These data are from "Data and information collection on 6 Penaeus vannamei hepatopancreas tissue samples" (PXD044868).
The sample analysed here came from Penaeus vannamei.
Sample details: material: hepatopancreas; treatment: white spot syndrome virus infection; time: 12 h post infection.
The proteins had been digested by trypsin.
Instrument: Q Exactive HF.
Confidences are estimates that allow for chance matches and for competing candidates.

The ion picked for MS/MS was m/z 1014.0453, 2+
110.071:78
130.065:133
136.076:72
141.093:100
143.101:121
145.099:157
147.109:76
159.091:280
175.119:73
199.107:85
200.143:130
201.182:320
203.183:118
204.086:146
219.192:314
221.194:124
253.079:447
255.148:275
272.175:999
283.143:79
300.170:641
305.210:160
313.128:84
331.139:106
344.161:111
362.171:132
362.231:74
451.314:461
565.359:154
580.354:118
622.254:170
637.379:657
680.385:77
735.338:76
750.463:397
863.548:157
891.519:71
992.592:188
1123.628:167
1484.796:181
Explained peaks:
- 451.314: y1
- 580.354: y2
- 637.379: y3
- 750.463: y4
- 863.548: y5
- 992.592: y6
- 1123.628: y7
- 1484.796: y10
- 300.170: b2
- 272.175: a2
- 199.107: int PT
- 344.161: int PTY-H2O
- 362.171: int PTY
- 622.254: int PTYME
- 735.338: int PTYMEI
- 136.076: imm. Y
- 159.091: imm. W
- 305.210: cleaved tag
Top hit: WLVGSPTYMEILGEK(+304.21)
Probability: 0.99
Elemental formula: C87[13C]7H147N20[15N]O26S
Mass error: +0.4 ppm
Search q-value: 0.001
Protein match: Leucine rich repeat only protein 3 (A0A2R3SJZ5)
Residues: 316-330
Residues whose order the peaks leave open: W1-L2, V3-S5, P6-Y8